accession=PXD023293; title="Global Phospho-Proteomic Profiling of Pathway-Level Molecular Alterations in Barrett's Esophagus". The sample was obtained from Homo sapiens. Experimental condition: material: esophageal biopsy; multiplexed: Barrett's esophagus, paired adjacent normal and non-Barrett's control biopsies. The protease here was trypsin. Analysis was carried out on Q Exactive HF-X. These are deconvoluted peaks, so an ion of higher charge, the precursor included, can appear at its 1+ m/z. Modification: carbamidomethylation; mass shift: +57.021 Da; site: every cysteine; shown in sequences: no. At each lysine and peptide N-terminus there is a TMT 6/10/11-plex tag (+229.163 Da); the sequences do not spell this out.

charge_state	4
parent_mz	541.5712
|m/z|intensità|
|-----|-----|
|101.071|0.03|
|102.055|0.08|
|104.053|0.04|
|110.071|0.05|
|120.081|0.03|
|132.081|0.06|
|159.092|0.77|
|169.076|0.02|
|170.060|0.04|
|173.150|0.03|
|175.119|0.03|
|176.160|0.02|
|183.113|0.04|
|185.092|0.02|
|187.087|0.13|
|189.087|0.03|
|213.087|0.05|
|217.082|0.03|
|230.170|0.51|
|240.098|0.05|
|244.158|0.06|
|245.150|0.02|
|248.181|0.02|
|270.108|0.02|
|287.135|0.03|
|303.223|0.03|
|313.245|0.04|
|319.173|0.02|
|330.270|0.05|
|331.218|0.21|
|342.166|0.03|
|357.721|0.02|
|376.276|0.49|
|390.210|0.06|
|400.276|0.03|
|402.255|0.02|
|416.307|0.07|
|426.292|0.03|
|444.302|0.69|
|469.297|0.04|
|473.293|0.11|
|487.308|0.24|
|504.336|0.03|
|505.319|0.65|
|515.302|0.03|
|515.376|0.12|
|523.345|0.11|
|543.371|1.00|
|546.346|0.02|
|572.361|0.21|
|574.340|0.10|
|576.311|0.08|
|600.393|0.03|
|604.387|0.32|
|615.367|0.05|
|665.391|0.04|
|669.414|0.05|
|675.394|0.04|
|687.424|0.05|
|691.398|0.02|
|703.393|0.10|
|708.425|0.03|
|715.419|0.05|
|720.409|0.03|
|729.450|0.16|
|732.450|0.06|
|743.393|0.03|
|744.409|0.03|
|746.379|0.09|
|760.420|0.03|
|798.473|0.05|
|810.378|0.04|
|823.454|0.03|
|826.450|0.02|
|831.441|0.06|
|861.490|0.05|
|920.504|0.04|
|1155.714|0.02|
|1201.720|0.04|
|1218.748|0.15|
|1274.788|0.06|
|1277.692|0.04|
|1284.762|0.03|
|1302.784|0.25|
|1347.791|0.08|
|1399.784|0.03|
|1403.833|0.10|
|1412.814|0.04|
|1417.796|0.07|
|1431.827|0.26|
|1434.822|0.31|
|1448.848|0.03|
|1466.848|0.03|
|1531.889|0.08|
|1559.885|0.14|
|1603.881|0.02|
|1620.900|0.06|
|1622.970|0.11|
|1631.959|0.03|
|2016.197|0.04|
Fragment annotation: 376.276 is y1+ | 505.319 is y2+ | 604.387 is y3+ | 732.450 is y4+ | 861.490 is y5+ | 1218.748 is y6+ | 1347.791 is y7+ | 1434.822 is y8+ | 1620.900 is y9+ | 331.218 is b1+ | 444.302 is b2+ | 543.371 is b3+ | 729.450 is b4+ | 1302.784 is b7+ | 1431.827 is b8+ | 1559.885 is b9+ | 487.308 is y2-H2O+ | 244.158 is y2-H2O++ | 715.419 is y4-NH3+ | 357.721 is y4-H2O++ | 1201.720 is y6-NH3+ | 665.391 is y7-H2O++ | 1417.796 is y8-NH3+ | 1603.881 is y9-NH3+ | 426.292 is b2-H2O+ | 798.473 is b5-H2O+ | 1284.762 is b7-H2O+ | 303.223 is a1+ | 416.307 is a2+ | 515.376 is a3+ | 1274.788 is a7+ | 1403.833 is a8+ | 1531.889 is a9+ | 189.087 is SE-CO internal | 217.082 is SE internal | 574.340 is SEK internal | 615.367 is KEQ internal | 744.409 is EKEQ internal | 760.420 is WSEK internal | 101.071 is Q immonium | 102.055 is E immonium | 159.092 is W immonium | 230.170 is intact tag
Peptide candidates:
* TLVWSEKEQVEK, 99%
PTMs: only the fixed ones | Molecular formula: C90[13C]12H166N19[15N]3O28 | Theoretical neutral mass: 2162.2556 Da | Cleavages seen: 11 of 11 | Protein match: Leukotriene A-4 hydrolase (LTA4H, P09960) | Position in protein: 219-230 | Organism: Homo sapiens | Observed mass: 2162.256 Da | Residues the ladder does not order: none